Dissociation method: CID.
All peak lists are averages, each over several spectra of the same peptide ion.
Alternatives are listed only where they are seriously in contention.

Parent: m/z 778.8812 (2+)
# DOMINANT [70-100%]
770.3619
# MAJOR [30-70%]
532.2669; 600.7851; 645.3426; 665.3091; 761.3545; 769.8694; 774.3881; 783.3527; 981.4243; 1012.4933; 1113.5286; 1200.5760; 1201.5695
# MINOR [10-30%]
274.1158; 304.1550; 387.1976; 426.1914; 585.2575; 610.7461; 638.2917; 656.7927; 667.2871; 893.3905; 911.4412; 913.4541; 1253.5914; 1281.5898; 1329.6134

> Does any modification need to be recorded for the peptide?
None.

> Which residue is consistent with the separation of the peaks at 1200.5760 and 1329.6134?
Gap of 129.0374 observed, consistent with residue mass 129.0426 for glutamate (E).

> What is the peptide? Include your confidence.
  NLESTTHELVEER, 99%

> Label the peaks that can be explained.
304.1550 → y2
532.2669 → y4
645.3426 → y5
774.3881 → y6
911.4412 → y7
1012.4933 → y8
1113.5286 → y9
1200.5760 → y10
600.7851 → y10++
1329.6134 → y11
665.3091 → y11++
783.3527 → b7
1253.5914 → b11
656.7927 → y11-NH3++
426.1914 → b4-H2O
769.8694 → prec-H2O++
770.3619 → prec-NH3++
1201.5695 → y10 iso1

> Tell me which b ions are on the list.
b7 and b11.

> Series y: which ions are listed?
y2, y4, y5, y6, y7, y8, y9, y10 and y11.

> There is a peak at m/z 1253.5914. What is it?
m/z 1253.5914, ion b11, the first 11 residues (NLESTTHELVE), charge 1+.